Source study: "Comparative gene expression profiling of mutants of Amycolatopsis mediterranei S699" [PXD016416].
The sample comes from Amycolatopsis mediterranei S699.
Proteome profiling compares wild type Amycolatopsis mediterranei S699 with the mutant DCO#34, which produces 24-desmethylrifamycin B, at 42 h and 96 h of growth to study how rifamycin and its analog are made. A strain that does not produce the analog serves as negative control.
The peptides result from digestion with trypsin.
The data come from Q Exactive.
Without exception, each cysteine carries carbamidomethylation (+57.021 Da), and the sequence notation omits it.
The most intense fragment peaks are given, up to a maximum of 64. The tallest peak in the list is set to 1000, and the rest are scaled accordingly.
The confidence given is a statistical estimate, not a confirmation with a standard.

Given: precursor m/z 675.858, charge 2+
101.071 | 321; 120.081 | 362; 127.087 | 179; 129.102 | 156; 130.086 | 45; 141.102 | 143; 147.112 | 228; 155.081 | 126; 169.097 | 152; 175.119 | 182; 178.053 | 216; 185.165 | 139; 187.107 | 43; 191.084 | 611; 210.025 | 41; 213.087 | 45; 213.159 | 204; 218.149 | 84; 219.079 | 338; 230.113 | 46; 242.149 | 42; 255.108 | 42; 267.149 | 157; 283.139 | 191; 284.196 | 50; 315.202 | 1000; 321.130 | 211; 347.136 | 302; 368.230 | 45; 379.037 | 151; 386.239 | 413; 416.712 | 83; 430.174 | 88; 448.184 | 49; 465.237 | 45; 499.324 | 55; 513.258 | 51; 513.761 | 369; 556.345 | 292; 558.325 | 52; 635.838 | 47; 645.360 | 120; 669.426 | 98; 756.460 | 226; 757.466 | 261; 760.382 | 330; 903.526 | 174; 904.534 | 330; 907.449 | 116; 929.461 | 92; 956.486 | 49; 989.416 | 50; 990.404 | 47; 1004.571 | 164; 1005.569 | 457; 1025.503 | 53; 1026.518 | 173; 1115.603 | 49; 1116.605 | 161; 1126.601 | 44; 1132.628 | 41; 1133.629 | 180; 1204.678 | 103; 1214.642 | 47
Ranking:
1. M[+15.9949]AQTFSLGLAPAK: high
Molecular formula: C60H99N15O18S | Theoretical neutral mass: 1349.7013 Da | Explained intensity: 55% | Backbone bonds with an ion: 11 of 12 | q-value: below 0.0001 | Measured neutral mass: 1349.701 Da | Order not fixed by the main ion series: M1-A2
Identified fragments: 101.071 is imm. Q, 120.081 is imm. F, 129.102 is y1-H2O, 130.086 is y1-NH3, 141.102 is internal AP-CO, 147.112 is y1, 155.081 is b2-CH4SO, 169.097 is internal AP, 191.084 is a2, 218.149 is y2, 219.079 is b2, 230.113 is internal QT, 242.149 is internal GLA, 283.139 is b3-CH4SO, 284.196 is internal LGL, 315.202 is y3, 347.136 is b3, 368.230 is y4-H2O, 386.239 is y4, 430.174 is b4-H2O, 448.184 is b4, 499.324 is y5, 556.345 is y6, 669.426 is y7, 756.460 is y8, 903.526 is y9, 1004.571 is y10, 1115.603 is y11-NH3, 1132.628 is y11